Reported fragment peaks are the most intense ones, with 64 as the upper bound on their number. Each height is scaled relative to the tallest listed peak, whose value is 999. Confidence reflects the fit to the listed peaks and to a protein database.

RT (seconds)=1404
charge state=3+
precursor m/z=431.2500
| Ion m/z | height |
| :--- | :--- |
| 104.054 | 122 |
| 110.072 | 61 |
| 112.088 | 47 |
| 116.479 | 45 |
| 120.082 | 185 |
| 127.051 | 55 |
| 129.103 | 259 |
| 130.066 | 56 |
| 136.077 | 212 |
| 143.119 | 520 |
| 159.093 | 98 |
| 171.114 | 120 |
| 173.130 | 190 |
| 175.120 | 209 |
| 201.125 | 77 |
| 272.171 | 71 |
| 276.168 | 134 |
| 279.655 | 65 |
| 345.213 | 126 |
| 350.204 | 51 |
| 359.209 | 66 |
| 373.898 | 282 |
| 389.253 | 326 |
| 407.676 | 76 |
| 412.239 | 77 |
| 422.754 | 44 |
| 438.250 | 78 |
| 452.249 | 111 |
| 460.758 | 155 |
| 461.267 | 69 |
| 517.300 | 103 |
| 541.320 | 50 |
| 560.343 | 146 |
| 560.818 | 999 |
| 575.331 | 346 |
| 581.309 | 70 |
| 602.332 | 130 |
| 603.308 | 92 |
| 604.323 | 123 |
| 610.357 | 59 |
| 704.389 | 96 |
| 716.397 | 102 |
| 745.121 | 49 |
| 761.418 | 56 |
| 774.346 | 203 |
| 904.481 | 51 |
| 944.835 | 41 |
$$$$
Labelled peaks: 175.120 [y1], 276.168 [y2], 389.253 [y3], 575.331 [y4], 560.343 [y8^2], 373.898 [y8^3], 412.239 [y9^3], 604.323 [b5], 359.209 [b6^2], 452.249 [b7^2], 279.655 [y4-NH3^2], 350.204 [b6-H2O^2], 112.088 [Imm-R-NH3], 120.082 [Imm-F], 159.093 [Imm-W]
Ranking:
#1 GDFRKLWITR	0.99
Modified residues: none; Calculated mass: 1290.7197 Da; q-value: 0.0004; Protein match: Large ribosomal subunit protein bL20 (rplT, A0A8S0W1U9); Species: Acididesulfobacillus acetoxydans; Precursor neutral mass: 1290.728 Da

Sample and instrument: In terms of species, the sample is from Acididesulfobacillus acetoxydans. Sample conditions: strain: DSM 29876; material: cells; medium: anoxic basal medium with glycerol and yeast extract; time: mid-exponential phase; treatment: sulfate as electron acceptor (20 mM sulfate). The sample was digested using trypsin. Tandem mass spectra were obtained on Orbitrap Exploris 480 by means of HCD fragmentation.